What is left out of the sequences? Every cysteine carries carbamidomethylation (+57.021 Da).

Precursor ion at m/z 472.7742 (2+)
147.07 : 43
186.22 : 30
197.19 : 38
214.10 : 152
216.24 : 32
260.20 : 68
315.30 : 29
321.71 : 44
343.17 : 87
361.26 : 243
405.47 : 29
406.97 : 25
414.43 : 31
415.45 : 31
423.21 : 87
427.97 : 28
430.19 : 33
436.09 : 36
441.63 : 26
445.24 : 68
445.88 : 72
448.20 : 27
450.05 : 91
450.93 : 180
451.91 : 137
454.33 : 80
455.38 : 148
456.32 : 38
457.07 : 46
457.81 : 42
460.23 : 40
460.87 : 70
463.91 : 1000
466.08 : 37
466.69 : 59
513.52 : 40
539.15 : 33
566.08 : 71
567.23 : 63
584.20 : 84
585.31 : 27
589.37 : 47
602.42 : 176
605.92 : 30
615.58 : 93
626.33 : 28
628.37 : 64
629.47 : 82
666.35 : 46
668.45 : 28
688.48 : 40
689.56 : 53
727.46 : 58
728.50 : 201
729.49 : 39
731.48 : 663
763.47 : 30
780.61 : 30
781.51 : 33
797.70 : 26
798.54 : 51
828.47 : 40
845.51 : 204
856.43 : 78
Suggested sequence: VNEQITLK
Confidence in the match: 0.99
PTMs: none
Elemental formula: C41H73N11O14
Theoretical neutral mass: 943.5338 Da
Error: +0.0 ppm
Intensity explained: 53%
Bonds covered: 6 of 7
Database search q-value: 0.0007
Fragment annotation: y1 = 147.07, a2 = 186.22, b2-NH3 = 197.19, b2 = 214.10, y2 = 260.20, b3 = 343.17, y3 = 361.26, y7++ = 423.21, prec-H2O++ = 463.91, b5 = 584.20, y5 = 602.42, y6 = 731.48, b7-NH3 = 781.51, b7 = 798.54, y7-NH3 = 828.47, y7 = 845.51

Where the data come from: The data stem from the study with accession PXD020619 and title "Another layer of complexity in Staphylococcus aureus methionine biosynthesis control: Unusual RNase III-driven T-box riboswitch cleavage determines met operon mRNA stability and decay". Species: Staphylococcus aureus subsp. aureus str. Newman. Conditions of this sample: strain: Newman; material: cells; medium: chemically defined medium without methionine; treatment: methionine addition after methionine deprivation; dose: 10 mM methionine; time: 60 min after methionine addition; method: Orbitrap Elite, label-free. The proteins underwent trypsin digestion. Fragmentation used: CID. Fragment tolerance: 0.5 m/z.